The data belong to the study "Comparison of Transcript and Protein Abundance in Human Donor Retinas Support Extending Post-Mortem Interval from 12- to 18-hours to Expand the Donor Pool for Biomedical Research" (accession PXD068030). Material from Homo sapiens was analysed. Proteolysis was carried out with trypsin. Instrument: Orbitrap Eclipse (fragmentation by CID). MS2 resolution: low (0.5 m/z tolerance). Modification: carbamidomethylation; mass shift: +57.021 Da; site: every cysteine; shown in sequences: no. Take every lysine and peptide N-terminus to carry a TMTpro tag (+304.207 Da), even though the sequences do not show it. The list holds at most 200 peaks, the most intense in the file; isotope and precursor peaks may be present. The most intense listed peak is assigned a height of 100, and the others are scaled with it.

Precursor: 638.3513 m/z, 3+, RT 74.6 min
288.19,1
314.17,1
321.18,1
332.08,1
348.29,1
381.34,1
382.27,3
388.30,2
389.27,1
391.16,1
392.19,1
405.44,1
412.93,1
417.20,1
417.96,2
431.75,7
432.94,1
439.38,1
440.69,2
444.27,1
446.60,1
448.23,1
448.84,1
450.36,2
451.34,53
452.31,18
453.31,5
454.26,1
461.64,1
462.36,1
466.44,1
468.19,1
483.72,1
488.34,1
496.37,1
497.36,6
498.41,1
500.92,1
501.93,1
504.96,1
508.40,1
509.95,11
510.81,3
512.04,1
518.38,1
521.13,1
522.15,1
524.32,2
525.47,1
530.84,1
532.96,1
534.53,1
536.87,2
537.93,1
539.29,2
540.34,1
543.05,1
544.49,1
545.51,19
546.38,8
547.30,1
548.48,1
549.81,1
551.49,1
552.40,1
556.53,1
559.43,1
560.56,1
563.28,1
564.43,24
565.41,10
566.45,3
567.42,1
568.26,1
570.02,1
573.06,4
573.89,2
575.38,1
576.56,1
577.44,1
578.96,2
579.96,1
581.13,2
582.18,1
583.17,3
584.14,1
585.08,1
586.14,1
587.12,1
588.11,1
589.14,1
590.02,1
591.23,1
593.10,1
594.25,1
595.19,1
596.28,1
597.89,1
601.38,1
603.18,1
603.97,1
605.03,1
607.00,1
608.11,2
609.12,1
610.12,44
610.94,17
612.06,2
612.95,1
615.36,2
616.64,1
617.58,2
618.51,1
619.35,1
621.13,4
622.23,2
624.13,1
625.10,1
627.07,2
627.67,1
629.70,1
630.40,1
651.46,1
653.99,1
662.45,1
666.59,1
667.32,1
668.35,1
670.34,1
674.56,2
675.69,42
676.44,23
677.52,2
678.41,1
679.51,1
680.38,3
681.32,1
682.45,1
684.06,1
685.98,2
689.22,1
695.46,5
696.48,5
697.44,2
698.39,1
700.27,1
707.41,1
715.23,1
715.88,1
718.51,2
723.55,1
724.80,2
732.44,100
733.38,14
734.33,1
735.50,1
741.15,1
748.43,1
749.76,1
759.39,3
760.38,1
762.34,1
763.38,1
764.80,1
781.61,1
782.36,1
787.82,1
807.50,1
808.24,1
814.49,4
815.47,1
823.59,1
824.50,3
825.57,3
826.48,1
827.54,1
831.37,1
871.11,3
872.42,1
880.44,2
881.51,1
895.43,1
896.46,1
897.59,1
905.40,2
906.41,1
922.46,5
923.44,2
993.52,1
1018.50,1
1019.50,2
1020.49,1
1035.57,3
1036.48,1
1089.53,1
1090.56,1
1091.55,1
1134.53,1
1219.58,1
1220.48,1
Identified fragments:
y(1): 451.34
b(8)^2+: 610.12
b(9)^2+: 675.69
y(2): 564.43
b(7)^2+: 545.51
y(1) M+1: 452.31
b(6)^2+: 509.95
y(2) M+1: 565.41
y(3): 695.46
b(3): 680.38
b(4)-H2O: 759.39
y(4): 824.50
y(8)^2+: 617.58
b(3) M+1: 681.32
b(4)-H2O M+1: 760.38
Candidate: DMEPQLAEMIK, probability 90%
Mods: only the fixed ones
Calculated monoisotopic mass: 1912.0295 Da
Intensity explained: 39%
Backbone bonds with an ion: 6 of 10
Protein: Nesprin-2 (SYNE2, Q8WXH0)
Observed mass: 1912.032 Da